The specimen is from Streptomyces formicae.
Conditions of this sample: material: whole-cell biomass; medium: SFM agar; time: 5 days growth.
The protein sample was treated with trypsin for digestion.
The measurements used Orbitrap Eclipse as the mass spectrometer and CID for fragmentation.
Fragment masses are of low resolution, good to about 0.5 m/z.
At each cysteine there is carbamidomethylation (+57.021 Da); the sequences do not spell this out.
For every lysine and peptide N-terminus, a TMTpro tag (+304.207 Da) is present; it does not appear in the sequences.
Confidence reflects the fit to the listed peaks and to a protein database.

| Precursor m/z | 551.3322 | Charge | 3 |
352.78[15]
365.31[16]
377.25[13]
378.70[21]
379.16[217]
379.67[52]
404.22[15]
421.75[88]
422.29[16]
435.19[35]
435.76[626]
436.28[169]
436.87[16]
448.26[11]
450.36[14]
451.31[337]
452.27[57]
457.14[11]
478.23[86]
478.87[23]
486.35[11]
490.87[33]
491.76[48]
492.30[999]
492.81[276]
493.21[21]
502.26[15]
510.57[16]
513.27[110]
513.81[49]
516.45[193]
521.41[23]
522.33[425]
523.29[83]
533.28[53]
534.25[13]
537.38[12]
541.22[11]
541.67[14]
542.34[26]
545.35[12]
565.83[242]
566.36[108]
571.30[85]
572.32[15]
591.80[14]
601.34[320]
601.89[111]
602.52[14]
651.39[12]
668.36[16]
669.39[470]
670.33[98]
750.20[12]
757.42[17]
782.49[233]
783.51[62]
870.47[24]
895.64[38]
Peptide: EHWLLFAK
Probability correct: 0.99
Also possible: none close
Calculated mass: 1650.9743 Da; Mass error: +0.3 ppm; Backbone bonds with an ion: 6 of 7; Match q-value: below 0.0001; Residues whose order the peaks leave open: E1-H2
Assignments: 379.16 [b3²⁺], 435.76 [b4²⁺], 451.31 [y1], 452.27 [y1+i], 492.30 [b5²⁺], 522.33 [y2], 523.29 [y2+i], 565.83 [b6²⁺], 571.30 [b2], 572.32 [b2+i], 601.34 [b7²⁺], 669.39 [y3], 670.33 [y3+i], 782.49 [y4], 783.51 [y4+i], 870.47 [b4], 895.64 [y5]